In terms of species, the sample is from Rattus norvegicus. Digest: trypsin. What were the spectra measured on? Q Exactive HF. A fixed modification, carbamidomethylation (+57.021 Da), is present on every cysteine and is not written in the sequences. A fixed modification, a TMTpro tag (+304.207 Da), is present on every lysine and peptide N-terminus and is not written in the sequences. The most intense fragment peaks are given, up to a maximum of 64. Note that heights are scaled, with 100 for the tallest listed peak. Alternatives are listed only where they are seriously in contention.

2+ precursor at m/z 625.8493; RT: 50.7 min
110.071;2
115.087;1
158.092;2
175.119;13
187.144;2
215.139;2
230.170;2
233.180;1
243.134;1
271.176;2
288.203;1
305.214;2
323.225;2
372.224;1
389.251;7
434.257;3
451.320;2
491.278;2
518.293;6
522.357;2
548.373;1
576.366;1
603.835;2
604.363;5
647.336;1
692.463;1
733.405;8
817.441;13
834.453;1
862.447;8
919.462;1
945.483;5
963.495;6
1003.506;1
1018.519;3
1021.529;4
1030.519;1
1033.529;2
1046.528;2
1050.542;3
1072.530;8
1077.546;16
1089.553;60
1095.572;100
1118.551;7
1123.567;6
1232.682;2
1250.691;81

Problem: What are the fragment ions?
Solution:
175.119 y1
288.203 y2
389.251 y3
518.293 y4
647.336 y5
817.441 y7
434.257 b1
491.278 b2
604.363 b3
733.405 b4
862.447 b5
963.495 b6
158.092 y1-17
271.176 y2-17
372.224 y3-17
945.483 b6-18
576.366 a3
834.453 a5
1250.691 parent
305.214 whole tag

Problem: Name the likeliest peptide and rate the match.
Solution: EGLEETLR (0.99)